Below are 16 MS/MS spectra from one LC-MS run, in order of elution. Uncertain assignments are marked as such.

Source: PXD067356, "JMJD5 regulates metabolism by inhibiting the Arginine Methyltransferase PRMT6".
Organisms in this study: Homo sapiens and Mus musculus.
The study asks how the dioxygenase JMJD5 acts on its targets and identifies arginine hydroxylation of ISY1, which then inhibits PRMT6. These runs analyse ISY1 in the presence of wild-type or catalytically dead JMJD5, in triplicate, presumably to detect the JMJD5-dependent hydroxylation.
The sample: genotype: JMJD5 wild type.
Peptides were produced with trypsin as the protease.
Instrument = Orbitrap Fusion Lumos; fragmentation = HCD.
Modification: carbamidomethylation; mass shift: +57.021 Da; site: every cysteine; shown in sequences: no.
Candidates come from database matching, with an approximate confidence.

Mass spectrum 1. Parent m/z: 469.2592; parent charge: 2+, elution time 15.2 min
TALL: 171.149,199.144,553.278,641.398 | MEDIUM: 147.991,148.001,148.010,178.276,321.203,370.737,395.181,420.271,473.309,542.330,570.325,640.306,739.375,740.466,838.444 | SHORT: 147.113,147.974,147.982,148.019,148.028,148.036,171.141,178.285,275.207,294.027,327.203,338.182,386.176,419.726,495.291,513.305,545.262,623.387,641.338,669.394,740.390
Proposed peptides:
#1 VVVS[+79.9663]PTKK: highly likely, 95%
Precursor mass error: -0.7 ppm | Matched intensity: 63% | Precursor neutral mass: 936.504 Da | Order taken from the database: P5-T6
Marked peaks: 641.398: y6-H3PO4, 171.149: a2, 199.144: b2, 739.375: y6, 420.271: precursor-H3PO4^2+, 740.466: y7-H3PO4, 473.309: y4, 321.203: y6-H3PO4^2+, 640.306: y5, 838.444: y7, 542.330: y5-H3PO4, 370.737: y7-H3PO4^2+, 147.113: y1, 419.726: y7^2+, 327.203: internal-PTK, 275.207: y2

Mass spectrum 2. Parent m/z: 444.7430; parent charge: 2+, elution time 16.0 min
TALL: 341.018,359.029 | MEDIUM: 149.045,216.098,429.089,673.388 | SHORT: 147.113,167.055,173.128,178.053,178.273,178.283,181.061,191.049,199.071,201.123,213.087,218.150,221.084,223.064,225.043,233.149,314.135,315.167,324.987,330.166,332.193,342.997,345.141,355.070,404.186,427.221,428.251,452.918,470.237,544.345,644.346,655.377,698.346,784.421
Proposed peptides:
#1 SQEVINAK: more likely than not, 80%
Precursor neutral mass: 887.471 Da
Marked peaks: 673.388: y6, 216.098: b2, 544.345: y5, 332.193: y3, 784.421: y7-NH3, 147.113: y1, 315.167: y3-NH3, 655.377: y6-H2O, 428.251: y4-NH3, 201.123: y2-NH3, 199.071: b2-NH3, 218.150: y2, 345.141: b3

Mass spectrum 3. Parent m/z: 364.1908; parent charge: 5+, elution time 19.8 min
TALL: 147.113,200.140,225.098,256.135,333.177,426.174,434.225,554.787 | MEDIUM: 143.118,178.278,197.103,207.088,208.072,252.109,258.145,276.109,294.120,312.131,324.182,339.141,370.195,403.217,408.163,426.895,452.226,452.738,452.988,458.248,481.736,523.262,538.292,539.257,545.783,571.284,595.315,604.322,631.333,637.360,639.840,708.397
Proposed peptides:
#1 SSHNLAVHRMIHTGEK: almost certain, 98%
Precursor mass error: +0.8 ppm | Matched intensity: 73% | Precursor neutral mass: 1815.918 Da | Order taken from the database: S1-H3, H8-I11, G14-E15
Marked peaks: 225.098: internal-SH, 434.225: y4, 147.113: y1, 554.787: y9^2+, 333.177: y3, 426.174: b4, 604.322: y10^2+, 639.840: y11^2+, 252.109: internal-HN, 312.131: b3, 370.195: y9^3+, 545.783: y9-H2O^2+, 197.103: internal-SH-CO, 571.284: y5, 595.315: y10-H2O^2+, 339.141: internal-SHN, 294.120: b3-H2O, 258.145: y2-H2O, 403.217: y10^3+, 207.088: internal-SH-H2O, 452.226: internal-SHNL, 539.257: b5, 408.163: b4-H2O, 538.292: internal-HRMI, 426.895: y11^3+, 631.333: y11-NH3^2+

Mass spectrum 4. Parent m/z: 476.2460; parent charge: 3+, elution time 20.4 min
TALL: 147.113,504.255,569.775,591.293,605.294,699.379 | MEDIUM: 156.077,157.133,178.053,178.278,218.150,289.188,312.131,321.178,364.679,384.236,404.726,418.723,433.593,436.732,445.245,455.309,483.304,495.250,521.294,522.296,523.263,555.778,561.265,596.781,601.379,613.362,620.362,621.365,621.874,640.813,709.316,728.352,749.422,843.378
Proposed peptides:
#1 RGLGVTDHNGMAAK: almost certain, 99%
Precursor mass error: +1.0 ppm | Matched intensity: 65% | Precursor neutral mass: 1425.716 Da | Order taken from the database: R1-G4, N9-G10
Marked peaks: 504.255: b10^2+, 699.379: b7, 605.294: b12^2+, 591.293: y6, 147.113: y1, 569.775: b11^2+, 483.304: b5, 418.723: b8^2+, 384.236: b4, 218.150: y2, 364.679: y7^2+, 455.309: a5, 596.781: b12-NH3^2+, 640.813: b13^2+, 728.352: y7, 289.188: y3, 561.265: b11-NH3^2+, 495.250: b10-H2O^2+, 843.378: y8

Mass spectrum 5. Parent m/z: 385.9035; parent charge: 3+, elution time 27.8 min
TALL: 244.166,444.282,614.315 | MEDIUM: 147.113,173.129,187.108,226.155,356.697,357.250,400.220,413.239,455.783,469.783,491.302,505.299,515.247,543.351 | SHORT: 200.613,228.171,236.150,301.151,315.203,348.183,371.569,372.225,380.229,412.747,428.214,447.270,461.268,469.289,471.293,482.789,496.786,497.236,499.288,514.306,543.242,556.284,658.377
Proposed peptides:
#1 [+43.0058]-RQLDRIIAK: more likely than not, 75%
Precursor neutral mass: 1154.689 Da
Marked peaks: 356.697: b5^2+, 147.113: y1, 505.299: b8^2+, 469.783: b7^2+, 413.239: b6^2+, 380.229: precursor-NH3^3+, 461.268: b7-NH3^2+, 556.284: b4, 348.183: b5-NH3^2+, 496.786: b8-NH3^2+

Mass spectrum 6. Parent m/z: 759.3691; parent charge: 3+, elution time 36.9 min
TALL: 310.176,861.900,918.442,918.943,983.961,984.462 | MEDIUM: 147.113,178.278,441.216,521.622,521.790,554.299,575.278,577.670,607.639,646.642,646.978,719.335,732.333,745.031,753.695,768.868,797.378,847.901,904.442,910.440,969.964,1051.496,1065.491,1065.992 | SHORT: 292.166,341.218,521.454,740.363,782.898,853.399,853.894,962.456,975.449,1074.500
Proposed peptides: unidentified
Precursor neutral mass: 2275.085 Da

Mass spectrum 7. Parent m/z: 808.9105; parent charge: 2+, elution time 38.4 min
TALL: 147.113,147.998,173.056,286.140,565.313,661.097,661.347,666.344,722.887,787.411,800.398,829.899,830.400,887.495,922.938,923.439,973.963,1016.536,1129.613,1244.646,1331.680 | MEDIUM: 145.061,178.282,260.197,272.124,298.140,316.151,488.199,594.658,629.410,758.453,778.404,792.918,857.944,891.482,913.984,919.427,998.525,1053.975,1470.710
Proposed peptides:
#1 [+43.0058]-ELSDLEEENRVLK: highly likely, 90%
Precursor mass error: +0.7 ppm | Matched intensity: 61% | Precursor neutral mass: 1615.806 Da | Order taken from the database: N9-V11
Marked peaks: 800.398: precursor-NH3^2+, 1016.536: y8, 1331.680: y11, 173.056: b1, 722.887: y12^2+, 1244.646: y10, 887.495: y7, 286.140: b2, 1129.613: y9, 147.113: y1, 565.313: y9^2+, 666.344: y11^2+, 758.453: y6, 488.199: b4, 1470.710: b12, 260.197: y2, 629.410: y5, 298.140: internal-LSD-H2O, 145.061: a1, 316.151: internal-LSD, 998.525: y8-H2O

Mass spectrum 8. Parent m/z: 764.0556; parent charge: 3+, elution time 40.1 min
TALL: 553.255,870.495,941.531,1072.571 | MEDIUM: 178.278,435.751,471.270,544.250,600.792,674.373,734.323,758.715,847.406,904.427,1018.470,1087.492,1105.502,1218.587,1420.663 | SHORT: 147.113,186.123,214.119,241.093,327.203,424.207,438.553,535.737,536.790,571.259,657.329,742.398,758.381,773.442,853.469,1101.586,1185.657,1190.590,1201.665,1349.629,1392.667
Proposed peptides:
#1 [+43.0058]-QRENYLGNSLMAPVGRWQK: highly likely, 90%
Precursor mass error: +0.6 ppm | Matched intensity: 88% | Precursor neutral mass: 2289.145 Da | Order taken from the database: Q1-N4, G15-Q18
Marked peaks: 870.495: y7, 941.531: y8, 1072.571: y9, 553.255: b9^2+, 1105.502: b9, 435.751: y7^2+, 544.250: b9-H2O^2+, 1218.587: b10, 1087.492: b9-H2O, 847.406: b6, 734.323: b5, 471.270: y8^2+, 904.427: b7, 758.715: precursor-NH3^3+ isotope, 674.373: y5, 1420.663: b12, 1018.470: b8, 600.792: b10-H2O^2+, 1349.629: b11, 773.442: y6, 1185.657: y10, 853.469: y7-NH3, 424.207: b6^2+, 536.790: y9^2+, 1190.590: a10, 147.113: y1, 758.381: precursor-NH3^3+, 1392.667: a12, 571.259: b4

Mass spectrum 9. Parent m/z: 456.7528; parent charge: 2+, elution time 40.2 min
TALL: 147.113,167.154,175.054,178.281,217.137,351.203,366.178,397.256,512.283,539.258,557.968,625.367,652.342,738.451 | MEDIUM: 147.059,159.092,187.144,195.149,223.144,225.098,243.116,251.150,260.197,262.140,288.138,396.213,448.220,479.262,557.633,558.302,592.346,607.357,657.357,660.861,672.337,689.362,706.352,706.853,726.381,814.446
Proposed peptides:
#1 [+43.0058]-MLLDHLK: highly likely, 90%
Precursor mass error: +1.3 ppm | Matched intensity: 43% | Precursor neutral mass: 911.491 Da | Order taken from the database: none
Marked peaks: 738.451: y6, 625.367: y5, 147.113: y1, 175.054: b1, 512.283: y4, 366.178: internal-LDH, 397.256: y3, 147.059: a1, 260.197: y2, 479.262: internal-LLDH, 288.138: b2, 607.357: y5-H2O

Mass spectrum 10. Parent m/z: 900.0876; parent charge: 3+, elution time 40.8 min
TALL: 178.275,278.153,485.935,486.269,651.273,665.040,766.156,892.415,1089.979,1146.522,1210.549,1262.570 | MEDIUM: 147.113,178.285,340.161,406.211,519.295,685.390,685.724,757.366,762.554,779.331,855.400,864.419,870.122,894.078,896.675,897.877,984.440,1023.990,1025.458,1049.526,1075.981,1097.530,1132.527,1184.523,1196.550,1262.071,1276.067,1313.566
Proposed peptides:
#1 SREYDQLYEEYTRTSQELQMK isolated at M+1: almost certain, 99%
Matched intensity: 51% | Precursor neutral mass: 2697.241 Da (M+1 peak) | Order taken from the database: S1-D5, Y8-E9, Y11-Q16
Marked peaks: 1089.979: b17^2+, 1210.549: b19^2+, 651.273: b5, 1146.522: b18^2+, 278.153: y2, 892.415: b7, 1025.458: b16^2+, 1276.067: b20^2+, 147.113: y1, 1023.990: y16^2+, 1184.523: b9, 779.331: b6, 894.078: precursor-NH3^3+, 406.211: y3, 519.295: y4, 864.419: a7, 1313.566: b10, 757.366: y12^2+

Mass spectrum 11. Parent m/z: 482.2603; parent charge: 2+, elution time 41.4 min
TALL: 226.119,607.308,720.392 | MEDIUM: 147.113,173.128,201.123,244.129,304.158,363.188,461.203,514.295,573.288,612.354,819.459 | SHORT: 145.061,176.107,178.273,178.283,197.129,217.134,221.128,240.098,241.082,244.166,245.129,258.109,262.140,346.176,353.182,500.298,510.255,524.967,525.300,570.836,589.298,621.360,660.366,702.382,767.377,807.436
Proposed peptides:
#1 [+43.0058]-TVLPFTDK: highly likely, 90%
Precursor mass error: -1.3 ppm | Matched intensity: 67% | Precursor neutral mass: 962.506 Da | Order taken from the database: none
Marked peaks: 607.308: y5, 226.119: b2-H2O, 720.392: y6, 363.188: y3, 819.459: y7, 461.203: internal-PFTD, 304.158: y5^2+, 147.113: y1, 244.129: b2, 589.298: y5-H2O, 510.255: y4, 145.061: b1, 245.129: internal-PF, 346.176: internal-PFT, 217.134: internal-PF-CO, 262.140: y2, 702.382: b6

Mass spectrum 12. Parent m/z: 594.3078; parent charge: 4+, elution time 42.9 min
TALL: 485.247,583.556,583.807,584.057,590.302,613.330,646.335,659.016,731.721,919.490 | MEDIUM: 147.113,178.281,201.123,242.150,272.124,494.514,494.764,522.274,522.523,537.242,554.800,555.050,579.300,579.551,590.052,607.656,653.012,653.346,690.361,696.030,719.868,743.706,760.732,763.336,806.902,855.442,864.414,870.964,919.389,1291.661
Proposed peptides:
#1 [+43.0058]-DLQHPNEFIRGSTLRFLCK: less likely, 35%
Precursor neutral mass: 2373.202 Da
Marked peaks: 613.330: y15^3+, 659.016: y16^3+, 919.490: y15^2+, 590.302: precursor-NH3^4+ isotope, 555.050: y18^4+ isotope, 590.052: precursor-NH3^4+, 870.964: y14^2+, 554.800: y18^4+, 272.124: b2, 537.242: b4, 494.764: y16^4+ isotope, 147.113: y1, 494.514: y16^4+

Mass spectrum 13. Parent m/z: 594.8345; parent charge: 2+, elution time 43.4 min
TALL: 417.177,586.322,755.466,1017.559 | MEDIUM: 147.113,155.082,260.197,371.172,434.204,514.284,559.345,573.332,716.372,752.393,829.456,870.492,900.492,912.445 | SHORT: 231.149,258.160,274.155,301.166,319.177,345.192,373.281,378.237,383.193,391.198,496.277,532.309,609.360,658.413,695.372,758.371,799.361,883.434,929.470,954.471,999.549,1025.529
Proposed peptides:
#1 [+43.0058]-KFDPVGEILK: highly likely, 90%
Precursor mass error: -0.5 ppm | Matched intensity: 73% | Precursor neutral mass: 1187.654 Da | Order taken from the database: G6-E7
Marked peaks: 755.466: y7, 586.322: precursor-NH3^2+, 1017.559: y9, 417.177: b3-NH3, 870.492: y8, 434.204: b3, 559.345: y5, 147.113: y1, 912.445: b8-NH3, 260.197: y2, 496.277: internal-PVGEI, 373.281: y3, 609.360: internal-PVGEIL, 378.237: y7^2+, 1025.529: b9-NH3, 799.361: b7-NH3, 383.193: internal-PVGE, 658.413: y6, 319.177: b2, 301.166: b2-H2O, 929.470: b8, 999.549: y9-H2O

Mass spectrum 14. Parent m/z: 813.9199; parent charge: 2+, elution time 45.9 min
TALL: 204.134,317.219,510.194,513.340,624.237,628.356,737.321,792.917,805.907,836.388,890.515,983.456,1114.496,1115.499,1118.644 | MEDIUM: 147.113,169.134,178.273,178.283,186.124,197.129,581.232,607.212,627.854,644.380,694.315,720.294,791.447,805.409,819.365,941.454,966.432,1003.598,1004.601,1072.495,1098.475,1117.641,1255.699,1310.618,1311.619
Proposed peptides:
#1 [+43.0058]-AEEHNIVFMPVIGK: more likely than not, 75%
Precursor neutral mass: 1625.825 Da
Marked peaks: 513.340: y5, 204.134: y2, 317.219: y3, 983.456: b8, 624.237: b5, 1115.499: b9 isotope, 737.321: b6, 836.388: b7, 1114.496: b9, 890.515: y8, 1118.644: y10 isotope, 510.194: b4, 791.447: y7, 1117.641: y10, 1004.601: y9 isotope, 644.380: y6, 1003.598: y9, 147.113: y1, 197.129: internal-PV, 169.134: internal-PV-CO, 627.854: y11^2+, 720.294: b6-NH3, 966.432: b8-NH3, 1310.618: b11, 607.212: b5-NH3, 819.365: b7-NH3, 805.409: precursor-NH3^2+, 186.124: y2-H2O

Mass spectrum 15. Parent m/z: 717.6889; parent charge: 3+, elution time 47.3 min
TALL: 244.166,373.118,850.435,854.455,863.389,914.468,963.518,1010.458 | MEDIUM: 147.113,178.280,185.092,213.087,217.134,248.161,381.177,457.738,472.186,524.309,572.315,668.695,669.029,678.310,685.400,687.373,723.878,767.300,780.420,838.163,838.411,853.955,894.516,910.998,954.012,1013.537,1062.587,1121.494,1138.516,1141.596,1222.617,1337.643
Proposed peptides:
#1 [+43.0058]-TARSLLNDVQFGQFGDDPK: more likely than not, 65%
Precursor neutral mass: 2150.045 Da
Marked peaks: 914.468: b8, 244.166: y2, 1010.458: y9, 863.389: y8, 685.400: b6, 1013.537: b9, 213.087: internal-DP, 1141.596: b10, 572.315: b5, 185.092: internal-DP-CO, 1138.516: y10, 147.113: y1, 1121.494: y10-NH3, 678.310: y6, 457.738: b8^2+

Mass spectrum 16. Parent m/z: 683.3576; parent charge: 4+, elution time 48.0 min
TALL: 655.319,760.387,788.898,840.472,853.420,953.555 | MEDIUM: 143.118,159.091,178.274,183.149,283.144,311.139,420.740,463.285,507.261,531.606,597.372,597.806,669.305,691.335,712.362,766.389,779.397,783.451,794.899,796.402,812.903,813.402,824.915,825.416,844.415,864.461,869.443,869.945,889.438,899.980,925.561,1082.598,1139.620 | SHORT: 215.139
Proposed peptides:
#1 LIRDVWGIEGPIDAAFTRIN[+0.9840]CQGK: about even, 50%
#2 LIRDVWGIEGPIDAAFTRINCQ[+0.9840]GK: less likely, 5%
These differ only in where the modification sits.
Precursor neutral mass: 2729.401 Da
Marked peaks for the first candidate: 840.472: b7, 953.555: b8, 1082.598: b9, 159.091: imm(W), 1139.620: b10, 783.451: b6, 420.740: b7^2+, 925.561: a8, 825.416: y15^2+ isotope, 691.335: y12^2+, 824.915: y15^2+, 796.402: y14^2+, 597.372: b5, 889.438: y16^2+